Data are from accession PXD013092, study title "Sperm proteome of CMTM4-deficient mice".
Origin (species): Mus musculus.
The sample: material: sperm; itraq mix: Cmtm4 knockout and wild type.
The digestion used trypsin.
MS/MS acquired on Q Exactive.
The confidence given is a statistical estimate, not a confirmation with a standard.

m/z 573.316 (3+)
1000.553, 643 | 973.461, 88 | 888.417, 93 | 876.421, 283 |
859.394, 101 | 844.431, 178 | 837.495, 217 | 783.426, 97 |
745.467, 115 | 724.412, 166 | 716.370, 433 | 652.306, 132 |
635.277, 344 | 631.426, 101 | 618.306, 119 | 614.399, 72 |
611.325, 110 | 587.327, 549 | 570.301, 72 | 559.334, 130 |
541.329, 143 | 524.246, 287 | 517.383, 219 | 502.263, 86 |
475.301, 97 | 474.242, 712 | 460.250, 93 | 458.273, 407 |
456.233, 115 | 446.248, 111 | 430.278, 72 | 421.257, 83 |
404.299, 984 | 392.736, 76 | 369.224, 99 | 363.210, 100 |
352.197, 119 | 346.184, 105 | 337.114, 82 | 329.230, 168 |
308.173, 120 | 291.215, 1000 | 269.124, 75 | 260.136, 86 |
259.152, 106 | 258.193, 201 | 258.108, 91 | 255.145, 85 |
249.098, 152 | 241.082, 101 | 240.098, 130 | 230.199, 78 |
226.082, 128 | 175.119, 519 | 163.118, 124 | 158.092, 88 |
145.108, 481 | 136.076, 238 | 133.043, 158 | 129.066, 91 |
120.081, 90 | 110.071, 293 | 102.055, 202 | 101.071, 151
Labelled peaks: 101.071 imm. Q; 102.055 imm. E; 145.108 intact tag; 259.152 b1; 291.215 y1; 346.184 b2; 404.299 y2; 446.248 a3; 456.233 b3-H2O; 474.242 b3; 517.383 y3; 559.334 a4; 570.301 b4-NH3; 587.327 b4; 614.399 y4-NH3; 631.426 y4; 716.370 b5; 745.467 y5; 844.431 b6
Peptide: (itraq4)-NSQLEQENNLLK(itraq4), probability 99%
Matched intensity: 45% | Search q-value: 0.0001 | From protein: TSC22 domain family protein 1 (Tsc22d1, P62500) | Organism: Mus musculus | Observed mass: 1716.926 Da | Order not fixed by the main ion series: none